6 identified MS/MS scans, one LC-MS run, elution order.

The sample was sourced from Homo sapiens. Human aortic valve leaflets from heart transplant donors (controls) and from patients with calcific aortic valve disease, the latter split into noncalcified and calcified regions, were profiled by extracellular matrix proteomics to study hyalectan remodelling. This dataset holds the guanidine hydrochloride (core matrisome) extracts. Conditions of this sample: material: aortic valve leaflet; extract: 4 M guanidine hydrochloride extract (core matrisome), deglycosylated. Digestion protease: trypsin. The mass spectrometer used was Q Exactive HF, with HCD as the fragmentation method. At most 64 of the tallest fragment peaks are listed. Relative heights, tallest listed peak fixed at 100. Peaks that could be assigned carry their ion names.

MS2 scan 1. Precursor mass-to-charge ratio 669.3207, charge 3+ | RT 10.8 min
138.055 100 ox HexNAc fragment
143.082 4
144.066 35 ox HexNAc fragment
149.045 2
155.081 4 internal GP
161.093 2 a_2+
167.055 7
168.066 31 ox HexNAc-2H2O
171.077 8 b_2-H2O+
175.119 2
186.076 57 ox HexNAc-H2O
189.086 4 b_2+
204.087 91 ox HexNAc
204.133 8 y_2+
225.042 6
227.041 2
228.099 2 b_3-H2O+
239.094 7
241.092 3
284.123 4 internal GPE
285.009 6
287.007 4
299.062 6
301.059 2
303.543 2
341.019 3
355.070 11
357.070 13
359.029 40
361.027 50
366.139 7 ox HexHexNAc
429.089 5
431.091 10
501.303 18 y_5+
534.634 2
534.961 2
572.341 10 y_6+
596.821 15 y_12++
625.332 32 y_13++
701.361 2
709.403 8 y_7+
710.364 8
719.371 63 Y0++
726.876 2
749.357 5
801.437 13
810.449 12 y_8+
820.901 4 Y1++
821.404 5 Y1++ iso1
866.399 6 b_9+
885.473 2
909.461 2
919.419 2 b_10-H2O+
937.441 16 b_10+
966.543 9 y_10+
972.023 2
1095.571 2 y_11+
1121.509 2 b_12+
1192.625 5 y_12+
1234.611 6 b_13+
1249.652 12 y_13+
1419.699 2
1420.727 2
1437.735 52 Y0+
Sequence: STGPEGVTHAPSLGK plus O-linked sugar of composition HexNAc2Hex1 (+568.212 Da), site not determined, 0.90

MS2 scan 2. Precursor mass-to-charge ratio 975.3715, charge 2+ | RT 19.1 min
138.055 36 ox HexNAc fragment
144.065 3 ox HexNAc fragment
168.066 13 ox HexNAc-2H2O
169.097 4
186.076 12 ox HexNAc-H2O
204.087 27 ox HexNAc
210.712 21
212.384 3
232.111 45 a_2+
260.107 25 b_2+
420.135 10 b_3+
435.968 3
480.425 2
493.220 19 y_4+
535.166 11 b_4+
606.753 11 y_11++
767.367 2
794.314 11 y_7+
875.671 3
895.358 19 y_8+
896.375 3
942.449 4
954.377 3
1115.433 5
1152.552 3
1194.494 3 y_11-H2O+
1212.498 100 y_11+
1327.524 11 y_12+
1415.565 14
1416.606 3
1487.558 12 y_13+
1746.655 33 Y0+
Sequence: C(cam)VC(cam)DPGYTGEDC(cam)GTR plus O-linked sugar of composition HexNAc1 (+203.079 Da), site not determined, 0.90

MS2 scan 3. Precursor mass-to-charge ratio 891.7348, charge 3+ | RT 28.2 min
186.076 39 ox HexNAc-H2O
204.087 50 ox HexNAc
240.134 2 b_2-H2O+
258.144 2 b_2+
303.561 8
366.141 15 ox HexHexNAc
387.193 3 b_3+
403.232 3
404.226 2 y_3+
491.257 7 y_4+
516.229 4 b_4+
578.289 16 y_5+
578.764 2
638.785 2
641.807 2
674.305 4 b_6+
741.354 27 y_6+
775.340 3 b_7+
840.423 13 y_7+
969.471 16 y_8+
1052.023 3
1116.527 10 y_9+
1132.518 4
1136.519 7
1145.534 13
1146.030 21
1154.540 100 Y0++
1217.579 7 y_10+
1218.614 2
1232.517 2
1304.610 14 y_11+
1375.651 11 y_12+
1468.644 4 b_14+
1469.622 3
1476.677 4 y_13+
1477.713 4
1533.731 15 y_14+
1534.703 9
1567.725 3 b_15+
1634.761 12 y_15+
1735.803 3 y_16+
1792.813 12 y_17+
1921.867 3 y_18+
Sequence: KEEEGTTGTASTFEVYSSTQR and O-linked sugar of composition HexNAc1Hex1 (+365.132 Da), position not fixed by the fragments, 0.90

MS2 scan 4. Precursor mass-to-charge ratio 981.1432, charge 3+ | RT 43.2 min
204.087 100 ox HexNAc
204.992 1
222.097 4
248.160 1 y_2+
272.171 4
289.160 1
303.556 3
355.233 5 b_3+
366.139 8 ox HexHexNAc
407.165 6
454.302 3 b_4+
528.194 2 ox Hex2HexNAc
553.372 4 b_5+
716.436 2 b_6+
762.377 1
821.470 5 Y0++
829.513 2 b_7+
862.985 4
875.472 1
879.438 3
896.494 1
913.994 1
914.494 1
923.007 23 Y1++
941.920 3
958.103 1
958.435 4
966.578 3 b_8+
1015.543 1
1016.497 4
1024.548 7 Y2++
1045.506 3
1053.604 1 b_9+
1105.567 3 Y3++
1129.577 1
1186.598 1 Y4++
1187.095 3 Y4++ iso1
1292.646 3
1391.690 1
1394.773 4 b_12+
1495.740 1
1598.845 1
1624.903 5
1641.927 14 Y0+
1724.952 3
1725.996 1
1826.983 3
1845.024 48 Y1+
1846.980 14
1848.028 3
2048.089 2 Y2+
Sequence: LLQVVYLHSNN(HexNAc4Hex3)ITK as its M+1 isotope, 0.90

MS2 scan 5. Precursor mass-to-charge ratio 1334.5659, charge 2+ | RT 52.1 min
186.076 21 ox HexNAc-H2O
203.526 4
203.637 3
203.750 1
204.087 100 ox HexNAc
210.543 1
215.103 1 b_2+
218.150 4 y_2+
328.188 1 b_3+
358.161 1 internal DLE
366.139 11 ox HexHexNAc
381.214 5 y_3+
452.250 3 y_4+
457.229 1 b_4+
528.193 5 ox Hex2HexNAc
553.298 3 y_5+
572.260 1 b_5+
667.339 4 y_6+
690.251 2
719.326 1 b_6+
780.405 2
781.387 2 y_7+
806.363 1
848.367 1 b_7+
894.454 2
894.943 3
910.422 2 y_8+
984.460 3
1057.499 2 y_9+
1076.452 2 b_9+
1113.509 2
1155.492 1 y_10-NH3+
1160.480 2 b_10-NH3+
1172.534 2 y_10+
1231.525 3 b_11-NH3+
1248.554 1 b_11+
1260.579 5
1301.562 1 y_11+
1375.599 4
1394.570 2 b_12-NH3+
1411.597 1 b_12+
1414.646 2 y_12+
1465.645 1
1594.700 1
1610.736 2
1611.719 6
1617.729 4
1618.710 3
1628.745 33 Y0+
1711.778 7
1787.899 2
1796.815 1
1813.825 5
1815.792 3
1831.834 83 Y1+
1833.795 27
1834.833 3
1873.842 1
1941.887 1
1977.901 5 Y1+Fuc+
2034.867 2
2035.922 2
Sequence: VDLEDFEN(HexNAc2Hex3Fuc1)NTAYAK as its M+1 isotope, 0.90

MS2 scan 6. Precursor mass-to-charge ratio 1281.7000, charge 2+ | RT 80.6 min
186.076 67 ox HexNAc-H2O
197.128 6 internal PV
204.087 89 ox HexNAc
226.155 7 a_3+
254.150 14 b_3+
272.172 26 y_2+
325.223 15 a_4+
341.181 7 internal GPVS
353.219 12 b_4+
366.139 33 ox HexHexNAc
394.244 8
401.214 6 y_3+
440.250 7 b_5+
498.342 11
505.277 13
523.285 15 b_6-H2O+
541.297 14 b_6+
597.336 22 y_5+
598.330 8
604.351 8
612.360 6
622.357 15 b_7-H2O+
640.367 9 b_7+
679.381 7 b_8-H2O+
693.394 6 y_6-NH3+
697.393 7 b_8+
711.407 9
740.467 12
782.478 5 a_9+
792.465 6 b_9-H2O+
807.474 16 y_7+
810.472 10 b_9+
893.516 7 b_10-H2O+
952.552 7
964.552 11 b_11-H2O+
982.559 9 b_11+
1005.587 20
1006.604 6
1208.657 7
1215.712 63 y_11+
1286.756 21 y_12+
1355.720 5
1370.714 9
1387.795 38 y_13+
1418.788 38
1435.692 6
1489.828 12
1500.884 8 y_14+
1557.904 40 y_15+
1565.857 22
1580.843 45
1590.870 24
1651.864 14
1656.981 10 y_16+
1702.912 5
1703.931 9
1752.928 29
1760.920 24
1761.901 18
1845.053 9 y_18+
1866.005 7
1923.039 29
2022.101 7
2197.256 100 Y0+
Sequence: VGPVSTVGITAPLPTPLPVEPR plus O-linked sugar of composition HexNAc1Hex1 (+365.132 Da), site not determined, 0.90